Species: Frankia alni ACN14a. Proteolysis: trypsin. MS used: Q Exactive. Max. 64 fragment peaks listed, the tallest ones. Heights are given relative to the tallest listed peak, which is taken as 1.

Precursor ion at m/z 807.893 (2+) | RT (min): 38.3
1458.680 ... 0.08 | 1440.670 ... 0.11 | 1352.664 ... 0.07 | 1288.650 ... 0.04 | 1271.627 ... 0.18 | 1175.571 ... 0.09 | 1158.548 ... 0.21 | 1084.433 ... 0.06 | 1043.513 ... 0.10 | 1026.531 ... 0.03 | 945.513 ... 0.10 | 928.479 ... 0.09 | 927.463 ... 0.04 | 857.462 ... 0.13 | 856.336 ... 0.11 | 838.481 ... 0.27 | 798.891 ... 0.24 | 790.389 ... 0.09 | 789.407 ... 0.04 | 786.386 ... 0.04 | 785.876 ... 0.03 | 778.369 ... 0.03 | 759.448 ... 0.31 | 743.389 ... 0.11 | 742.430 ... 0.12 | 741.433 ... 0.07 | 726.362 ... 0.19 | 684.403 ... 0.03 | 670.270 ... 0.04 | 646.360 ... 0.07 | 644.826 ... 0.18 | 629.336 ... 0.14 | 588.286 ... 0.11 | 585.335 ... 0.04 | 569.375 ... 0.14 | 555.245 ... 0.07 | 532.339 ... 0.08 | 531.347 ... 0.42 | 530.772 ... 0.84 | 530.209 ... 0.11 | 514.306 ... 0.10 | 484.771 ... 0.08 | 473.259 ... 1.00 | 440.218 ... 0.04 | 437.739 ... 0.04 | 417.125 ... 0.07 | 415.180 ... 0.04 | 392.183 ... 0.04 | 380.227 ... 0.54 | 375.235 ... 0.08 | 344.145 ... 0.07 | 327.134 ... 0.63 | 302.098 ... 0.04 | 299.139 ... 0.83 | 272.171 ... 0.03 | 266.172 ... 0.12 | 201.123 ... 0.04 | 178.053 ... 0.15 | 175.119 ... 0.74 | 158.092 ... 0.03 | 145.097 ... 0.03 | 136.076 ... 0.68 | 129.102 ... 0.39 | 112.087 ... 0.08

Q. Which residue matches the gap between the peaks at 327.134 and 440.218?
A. The gap amounts to 113.084; the matching residue is leucine or isoleucine (L/I) at residue mass 113.084.

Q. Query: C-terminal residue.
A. R = arginine.

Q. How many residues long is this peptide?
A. The peptide has 13 residues.

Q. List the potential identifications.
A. YYLDDADIDTVRR (99%)

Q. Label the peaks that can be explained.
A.
473.259 → y8^2
530.772 → y9^2
299.139 → a2
175.119 → y1
136.076 → Y immonium
327.134 → b2
380.227 → y6^2
759.448 → y6
798.891 → precursor-H2O^2
1158.548 → y10-NH3
726.362 → y12^2
1271.627 → y11-NH3
644.826 → y11^2
629.336 → y5-NH3
588.286 → y10^2
856.336 → b7
1440.670 → b12
945.513 → y8
1043.513 → y9-NH3
514.306 → y4-NH3
928.479 → y8-NH3
1175.571 → y10
112.087 → R-NH3 immonium
417.125 → int. DDAD
741.433 → y6-H2O
344.145 → int. LDD
646.360 → y5
555.245 → b4
1288.650 → y11
437.739 → y7^2
670.270 → b5
201.123 → int. TV
415.180 → int. LDDA
302.098 → int. DDA
440.218 → b3
392.183 → int. YLD
158.092 → y1-NH3

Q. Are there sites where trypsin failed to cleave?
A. 1, C-terminal to R12.

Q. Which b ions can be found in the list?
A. b2, b3, b4, b5, b7 and b12.